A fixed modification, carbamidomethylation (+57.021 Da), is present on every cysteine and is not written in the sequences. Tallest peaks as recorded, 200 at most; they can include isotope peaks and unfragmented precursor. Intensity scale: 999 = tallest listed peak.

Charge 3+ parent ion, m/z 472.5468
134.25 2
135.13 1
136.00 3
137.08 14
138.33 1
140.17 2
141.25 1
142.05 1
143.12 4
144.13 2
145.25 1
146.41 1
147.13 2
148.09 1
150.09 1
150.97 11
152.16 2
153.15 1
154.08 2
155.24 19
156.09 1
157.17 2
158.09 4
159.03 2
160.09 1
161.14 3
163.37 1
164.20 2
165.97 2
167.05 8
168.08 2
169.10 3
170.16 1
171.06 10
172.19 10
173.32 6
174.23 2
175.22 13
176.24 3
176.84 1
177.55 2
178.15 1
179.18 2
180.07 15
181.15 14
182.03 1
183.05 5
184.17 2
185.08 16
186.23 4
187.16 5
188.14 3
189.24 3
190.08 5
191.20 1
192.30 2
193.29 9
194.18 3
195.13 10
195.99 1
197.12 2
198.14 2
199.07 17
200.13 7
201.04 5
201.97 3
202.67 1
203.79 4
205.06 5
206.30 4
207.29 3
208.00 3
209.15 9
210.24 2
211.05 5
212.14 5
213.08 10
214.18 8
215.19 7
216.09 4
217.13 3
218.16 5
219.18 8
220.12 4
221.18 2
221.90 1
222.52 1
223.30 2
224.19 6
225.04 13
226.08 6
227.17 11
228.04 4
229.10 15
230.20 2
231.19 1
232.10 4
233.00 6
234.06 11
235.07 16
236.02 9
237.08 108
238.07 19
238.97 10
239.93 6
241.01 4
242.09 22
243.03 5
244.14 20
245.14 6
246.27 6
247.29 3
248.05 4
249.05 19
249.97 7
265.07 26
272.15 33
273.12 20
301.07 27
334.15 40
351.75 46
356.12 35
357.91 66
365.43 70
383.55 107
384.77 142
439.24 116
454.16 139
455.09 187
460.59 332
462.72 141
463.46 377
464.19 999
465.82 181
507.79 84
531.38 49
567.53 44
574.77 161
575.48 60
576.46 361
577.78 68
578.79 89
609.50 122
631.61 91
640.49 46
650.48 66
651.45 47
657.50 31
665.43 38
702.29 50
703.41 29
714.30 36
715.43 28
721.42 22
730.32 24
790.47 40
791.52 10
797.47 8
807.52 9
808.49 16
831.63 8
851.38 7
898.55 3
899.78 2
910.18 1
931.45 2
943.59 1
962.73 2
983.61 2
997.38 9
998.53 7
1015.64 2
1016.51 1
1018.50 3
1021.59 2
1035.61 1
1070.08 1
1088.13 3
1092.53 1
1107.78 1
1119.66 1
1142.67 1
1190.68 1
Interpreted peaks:
714.30  y6
357.91  y6 2+
507.79  y8 2+ +YH
576.46  y9 2+ +H
384.77  y9 3+
439.24  y10 3+ +Y
265.07  b2 +TY
702.29  b5 +HYH
351.75  b5 2+
460.59  b7 2+ +CG
631.61  b10 2+ +VQD
237.08  a2
703.41  b5 13C
Leading candidate: TYHYHCGVQDK(+8.01) [95%]
Mods: a heavy SILAC label on K11 | Calculated mass: 1414.6179 Da | Intensity explained: 27% | Cleavages seen: 6 of 10 | Taxon: Homo sapiens | Stretches of unproven order: Y4-H5, C6-G7, V8-D10

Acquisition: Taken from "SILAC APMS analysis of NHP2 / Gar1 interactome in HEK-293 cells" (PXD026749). The sample was sourced from Homo sapiens. Affinity purification coupled to triple SILAC quantification was used to map the interactomes of the box H/ACA RNP core proteins NHP2 and GAR1 in human cells, to identify assembly intermediates and associated factors. GFP-tagged baits were induced for 3 h in stable cell lines, and GFP-Trap immunoprecipitates from differently labelled control and bait cells were pooled and analysed together. Triple SILAC (K0R0 control, K4R6 GFP-NHP2, K8R10 GFP-GAR1) HEK293 Flp-In T-REx cells; GFP-Trap IP, pooled beads, SDS elution, SDS-PAGE, 10 gel slices, in-gel trypsin digestion; nanoLC-MS/MS on LTQ Orbitrap Elite with CID ion-trap MS/MS. Sample details: strain: HEK293 Flp-In T-REx; material: GFP-Trap immunoprecipitate from whole-cell extract; treatment: doxycycline induction of GFP-tagged bait; time: 3 h induction; extract: SDS-PAGE gel slices, in-gel trypsin digest; mixed silac conditions: parental control cells (light), GFP-NHP2 (medium), GFP-GAR1 (heavy). Digestion enzyme: trypsin. Spectrometer: LTQ Orbitrap Elite. MS2 resolution: low (0.5 m/z tolerance).